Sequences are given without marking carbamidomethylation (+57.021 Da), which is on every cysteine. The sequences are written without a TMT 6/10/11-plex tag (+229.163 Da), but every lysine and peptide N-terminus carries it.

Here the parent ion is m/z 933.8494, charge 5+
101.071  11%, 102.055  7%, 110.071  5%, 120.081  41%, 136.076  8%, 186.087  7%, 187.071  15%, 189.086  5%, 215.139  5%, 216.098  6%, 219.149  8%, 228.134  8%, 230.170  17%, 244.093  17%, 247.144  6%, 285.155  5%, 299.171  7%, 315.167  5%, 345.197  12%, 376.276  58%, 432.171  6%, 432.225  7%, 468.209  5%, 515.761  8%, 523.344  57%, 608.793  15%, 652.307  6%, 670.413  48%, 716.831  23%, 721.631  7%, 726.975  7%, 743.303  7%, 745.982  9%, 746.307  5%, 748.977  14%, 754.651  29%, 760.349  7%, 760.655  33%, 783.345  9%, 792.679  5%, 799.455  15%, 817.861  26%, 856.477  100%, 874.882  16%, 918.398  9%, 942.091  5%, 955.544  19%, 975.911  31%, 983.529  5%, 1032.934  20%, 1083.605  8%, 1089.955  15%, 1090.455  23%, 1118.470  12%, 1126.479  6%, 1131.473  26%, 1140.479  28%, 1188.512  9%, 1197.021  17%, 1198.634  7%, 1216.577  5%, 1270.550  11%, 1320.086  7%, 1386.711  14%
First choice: DYGPRPDADSESDNSDNNTIFVQGLGEGVSTDQVGEFFK (0.99)
Mods: only the fixed ones | Calculated mass: 4664.1832 Da | Intensity explained: 83% | Bond coverage: 25 of 38 | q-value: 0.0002 | From protein: TATA-box binding protein associated factor 15 (Taf15, B2RYG5) | Position in protein: 215-253 | Species: Rattus norvegicus | Order taken from the database: Y2-D7, A8-D9, Q23-V29, S30-T31
Assignments: immonium Q (101.071), immonium E (102.055), immonium F (120.081), immonium Y (136.076), internal-QG (186.087), internal-DA (187.071), internal-ST (189.086), internal-TI (215.139), internal-NT (216.098), internal-FV-28 (219.149), internal-VQ (228.134), cleaved tag (230.170), internal-DQ (244.093), internal-FV (247.144), internal-VQG (285.155), internal-QGL (299.171), b1 (345.197), y1 (376.276), internal-STDQ (432.171), internal-FVQG (432.225), b7^2 (515.761), y2 (523.344), b9^2 (608.793), b10^2 (652.307), y3 (670.413), b11^2 (716.831), b12^2 (760.349), y4 (799.455), b13^2 (817.861), y5 (856.477), b14^2 (874.882), b15^2 (918.398), y6 (955.544), b16^2 (975.911), b17^2 (1032.934), y7 (1083.605), b18^2 (1089.955), b18^2 M+1 (1090.455), b19-18^2 (1131.473), b19^2 (1140.479), b20-17^2 (1188.512), b20^2 (1197.021), y8 (1198.634), b9 (1216.577), b21^2 (1270.550), b22^2 (1320.086), y10 (1386.711)

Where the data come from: Taxonomy: Rattus norvegicus. Recorded for this sample: strain: INS-1E; material: cell lysate; medium: Krebs-Ringer bicarbonate HEPES buffer; extract: TiO2 phosphopeptide-enriched; multiplexed conditions: high glucose 16.7 mM and low glucose 2.5 mM at 5, 30 and 60 min. The peptides result from digestion with trypsin. Instrument | LTQ Orbitrap Elite.